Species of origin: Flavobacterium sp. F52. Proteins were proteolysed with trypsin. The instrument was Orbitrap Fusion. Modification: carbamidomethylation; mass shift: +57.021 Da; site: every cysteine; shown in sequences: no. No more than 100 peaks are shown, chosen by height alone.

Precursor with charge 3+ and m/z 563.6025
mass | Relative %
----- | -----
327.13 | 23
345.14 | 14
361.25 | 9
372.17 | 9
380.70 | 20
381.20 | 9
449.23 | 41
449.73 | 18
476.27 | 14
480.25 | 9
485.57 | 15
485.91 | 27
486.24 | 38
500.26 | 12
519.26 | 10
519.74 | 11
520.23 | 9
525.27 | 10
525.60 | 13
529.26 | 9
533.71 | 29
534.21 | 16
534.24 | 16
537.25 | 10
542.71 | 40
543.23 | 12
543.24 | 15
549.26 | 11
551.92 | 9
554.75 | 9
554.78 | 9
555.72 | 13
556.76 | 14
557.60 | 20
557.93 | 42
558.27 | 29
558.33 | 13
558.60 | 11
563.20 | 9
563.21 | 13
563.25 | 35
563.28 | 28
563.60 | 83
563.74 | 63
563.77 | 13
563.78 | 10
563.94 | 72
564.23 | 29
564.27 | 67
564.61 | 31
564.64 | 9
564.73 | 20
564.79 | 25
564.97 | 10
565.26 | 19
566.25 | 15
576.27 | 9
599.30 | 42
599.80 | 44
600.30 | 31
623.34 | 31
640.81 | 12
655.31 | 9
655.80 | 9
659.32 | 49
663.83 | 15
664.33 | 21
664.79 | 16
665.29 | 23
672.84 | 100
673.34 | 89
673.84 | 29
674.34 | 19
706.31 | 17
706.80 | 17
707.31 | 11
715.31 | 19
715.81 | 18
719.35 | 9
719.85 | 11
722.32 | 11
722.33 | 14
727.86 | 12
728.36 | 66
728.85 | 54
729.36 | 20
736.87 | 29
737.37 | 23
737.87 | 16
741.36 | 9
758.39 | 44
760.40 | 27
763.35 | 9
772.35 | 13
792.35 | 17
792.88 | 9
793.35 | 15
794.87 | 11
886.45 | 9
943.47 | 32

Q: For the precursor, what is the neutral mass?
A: In daltons, 1687.786, from (m/z − 1.00728) × 3.

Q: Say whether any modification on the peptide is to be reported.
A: Modifications to report: none.

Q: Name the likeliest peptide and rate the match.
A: DTQFGKDHHFDTIK - 99%

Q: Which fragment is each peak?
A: y3 = 361.25; y4 = 476.27; y5 = 623.34; y6 = 760.40; y6²⁺ = 380.70; y7²⁺ = 449.23; y10²⁺ = 599.30; y11²⁺ = 672.84; y12²⁺ = 736.87; b3 = 345.14; b7 = 792.35; b11²⁺ = 664.79; b12²⁺ = 715.31; y11-H2O²⁺ = 663.83; y12-H2O²⁺ = 727.86; y12-NH3²⁺ = 728.36; b3-H2O = 327.13; b6-H2O = 659.32; b12-H2O²⁺ = 706.31; prec-H2O³⁺ = 557.60; prec-NH3³⁺ = 557.93; prec³⁺ = 563.60; y6²⁺ M+1 = 381.20; y7²⁺ M+1 = 449.73; prec-NH3³⁺ M+1 = 558.27; prec-NH3³⁺ M+2 = 558.60; y10²⁺ M+1 = 599.80; y11-H2O²⁺ M+1 = 664.33; b11²⁺ M+1 = 665.29; y11²⁺ M+1 = 673.34; y11²⁺ M+2 = 673.84; y11²⁺ M+3 = 674.34; b12-H2O²⁺ M+1 = 706.80; b12-H2O²⁺ M+2 = 707.31; b12²⁺ M+1 = 715.81; y12-NH3²⁺ M+1 = 728.85; y12-NH3²⁺ M+2 = 729.36; y12²⁺ M+1 = 737.37; y12²⁺ M+2 = 737.87; b7 M+1 = 793.35

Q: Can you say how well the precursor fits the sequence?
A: m/z (calc) = 563.6058; error = -5.8 ppm.

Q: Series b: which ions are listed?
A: b3, b7, b11 and b12.

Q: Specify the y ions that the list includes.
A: y3, y4, y5, y6, y7, y10, y11 and y12.